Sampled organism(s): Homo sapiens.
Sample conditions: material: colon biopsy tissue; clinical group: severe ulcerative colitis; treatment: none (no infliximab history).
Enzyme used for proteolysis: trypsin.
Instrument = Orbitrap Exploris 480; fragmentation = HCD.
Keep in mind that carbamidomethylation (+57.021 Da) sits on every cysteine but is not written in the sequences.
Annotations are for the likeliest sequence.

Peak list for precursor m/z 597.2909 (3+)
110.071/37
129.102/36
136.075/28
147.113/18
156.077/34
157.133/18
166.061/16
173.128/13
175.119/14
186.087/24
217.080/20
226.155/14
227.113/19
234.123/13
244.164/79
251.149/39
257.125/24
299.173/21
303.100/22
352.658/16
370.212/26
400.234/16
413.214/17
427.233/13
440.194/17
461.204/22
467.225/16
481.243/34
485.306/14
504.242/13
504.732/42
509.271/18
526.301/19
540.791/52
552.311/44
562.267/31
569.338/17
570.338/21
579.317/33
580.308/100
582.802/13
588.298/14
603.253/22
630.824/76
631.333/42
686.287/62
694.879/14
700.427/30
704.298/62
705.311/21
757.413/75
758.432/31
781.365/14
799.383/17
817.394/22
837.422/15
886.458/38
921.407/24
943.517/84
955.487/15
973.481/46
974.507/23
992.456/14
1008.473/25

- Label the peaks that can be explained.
  244.16	y2
757.41	y7
704.30	b6
686.29	b6-H2O
973.48	y9
886.46	y8
110.07	imm H
129.10	y1-H2O
136.08	imm Y
370.21	y7-H2O²⁺
603.25	b5
817.39	b7
147.11	y1
440.19	b4
799.38	b7-H2O
352.66	b6²⁺
955.49	y9-H2O
485.31	y4
226.16	y2-H2O

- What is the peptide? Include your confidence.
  {"HSQSYTLSEGSQQLPK": "high, 99%"}